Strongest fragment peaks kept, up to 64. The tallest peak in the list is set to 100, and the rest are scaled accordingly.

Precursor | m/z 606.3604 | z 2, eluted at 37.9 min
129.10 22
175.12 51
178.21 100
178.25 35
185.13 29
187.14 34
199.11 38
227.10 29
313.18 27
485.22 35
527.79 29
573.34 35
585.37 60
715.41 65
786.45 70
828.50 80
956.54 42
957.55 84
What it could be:
1) LAAGLAAAGVELR, probability 99%
Modified residues: none; Chemical formula: C53H94N16O16; Precursor mass error: +2.4 ppm; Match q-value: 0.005; Observed mass: 1210.706 Da; Order not fixed by the main ion series: L1-A2, G9-L12
Assigned peaks: 175.12 = y(1), 185.13 = b(2), 313.18 = b(4), 573.34 = y(5), 715.41 = y(7), 786.45 = y(8), 956.54 = y(10)

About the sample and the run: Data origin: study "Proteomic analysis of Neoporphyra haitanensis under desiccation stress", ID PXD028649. The sample was obtained from Pyropia haitanensis. Experimental condition: material: thalli; treatment: hydrated (control). The proteins had been digested by trypsin. Run on Orbitrap Fusion Lumos, fragmented with HCD.